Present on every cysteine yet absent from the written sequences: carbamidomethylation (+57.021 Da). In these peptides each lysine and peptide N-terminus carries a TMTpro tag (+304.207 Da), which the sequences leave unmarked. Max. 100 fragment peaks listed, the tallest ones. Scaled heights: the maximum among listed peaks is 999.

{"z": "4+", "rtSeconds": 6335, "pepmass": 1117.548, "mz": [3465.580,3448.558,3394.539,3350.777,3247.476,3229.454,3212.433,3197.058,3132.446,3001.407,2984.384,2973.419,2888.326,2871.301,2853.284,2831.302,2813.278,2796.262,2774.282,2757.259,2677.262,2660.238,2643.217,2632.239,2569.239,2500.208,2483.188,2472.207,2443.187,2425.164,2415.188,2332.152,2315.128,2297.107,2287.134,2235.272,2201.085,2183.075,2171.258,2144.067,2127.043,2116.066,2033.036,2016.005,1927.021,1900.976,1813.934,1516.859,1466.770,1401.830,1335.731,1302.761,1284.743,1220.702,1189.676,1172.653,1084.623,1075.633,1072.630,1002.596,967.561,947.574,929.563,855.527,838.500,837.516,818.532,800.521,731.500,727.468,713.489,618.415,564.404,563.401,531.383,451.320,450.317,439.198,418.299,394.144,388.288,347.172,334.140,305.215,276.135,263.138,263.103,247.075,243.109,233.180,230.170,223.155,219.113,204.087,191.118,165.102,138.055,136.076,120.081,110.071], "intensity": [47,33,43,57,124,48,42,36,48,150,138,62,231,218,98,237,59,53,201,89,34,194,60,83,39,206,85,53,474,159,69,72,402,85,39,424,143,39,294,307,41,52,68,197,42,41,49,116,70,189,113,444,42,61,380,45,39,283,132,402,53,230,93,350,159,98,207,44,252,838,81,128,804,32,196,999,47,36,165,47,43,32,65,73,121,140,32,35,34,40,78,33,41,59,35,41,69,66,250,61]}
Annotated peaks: 110.071 = H immonium | 120.081 = F immonium | 136.076 = Y immonium | 191.118 = internal-FA-CO | 219.113 = internal-FA | 243.109 = internal-QN | 247.075 = internal-MD | 263.103 = internal-DF | 276.135 = internal-FQ | 305.215 = tag ion | 334.140 = internal-DFA | 347.172 = internal-AFQ | 394.144 = internal-MDF | 418.299 = b1+ | 439.198 = internal-FQY | 451.320 = y1+ | 531.383 = b2+ | 564.404 = y2+ | 618.415 = b3+ | 713.489 = b4-H2O+ | 727.468 = y3+ | 731.500 = b4+ | 800.521 = b5-H2O+ | 818.532 = b5+ | 837.516 = y4-H2O+ | 838.500 = y4-NH3+ | 855.527 = y4+ | 929.563 = b6-H2O+ | 947.574 = b6+ | 1002.596 = y5+ | 1075.633 = b7+ | 1172.653 = b8-NH3+ | 1189.676 = b8+ | 1220.702 = y7+ | 1284.743 = b9-H2O+ | 1302.761 = b9+ | 1335.731 = y8+ | 1401.830 = b10+ | 1466.770 = y9+ | 1516.859 = b11+ | 1900.976 = b14+ | 2016.005 = b15+ | 2116.066 = a16+ | 2127.043 = b16-NH3+ | 2144.067 = b16+ | 2183.075 = b17-H2O+ | 2201.085 = b17+ | 2287.134 = a18+ | 2297.107 = b18-H2O+ | 2315.128 = b18+ | 2415.188 = a19+ | 2425.164 = b19-H2O+ | 2443.187 = b19+ | 2472.207 = a20+ | 2483.188 = b20-NH3+ | 2500.208 = b20+ | 2632.239 = a21+ | 2643.217 = b21-NH3+ | 2660.238 = b21+ | 2757.259 = b22-NH3+ | 2774.282 = b22+ | 2813.278 = b23-H2O+ | 2831.302 = b23+ | 2871.301 = b24-NH3+ | 2888.326 = b24+ | 2973.419 = a25+ | 2984.384 = b25-NH3+ | 3001.407 = b25+ | 3132.446 = b26+ | 3229.454 = b27-H2O+ | 3247.476 = b27+ | 3394.539 = b28+ | 3448.558 = b29-NH3+ | 3465.580 = b29+
Best candidate: LISLSEQNLVDCSHDQGNQGCNGGLMDFAFQYIK, 99%
Modified residues: only the fixed ones; Intensity explained: 85%; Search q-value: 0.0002; From protein: Procathepsin L (Ctsl, P07154); Location: 158-191; Protein's organism: Rattus norvegicus; Residues whose order the peaks leave open: C12-H14

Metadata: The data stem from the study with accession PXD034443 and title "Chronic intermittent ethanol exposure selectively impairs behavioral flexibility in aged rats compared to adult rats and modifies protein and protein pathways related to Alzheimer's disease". Origin (species): Rattus norvegicus. The sample: material: hippocampus; time: young adult (8 weeks old at start); tmt mix: ethanol gavage and water gavage rats; fraction: 9. The sample was digested using trypsin. Instrument for these spectra: Q Exactive HF.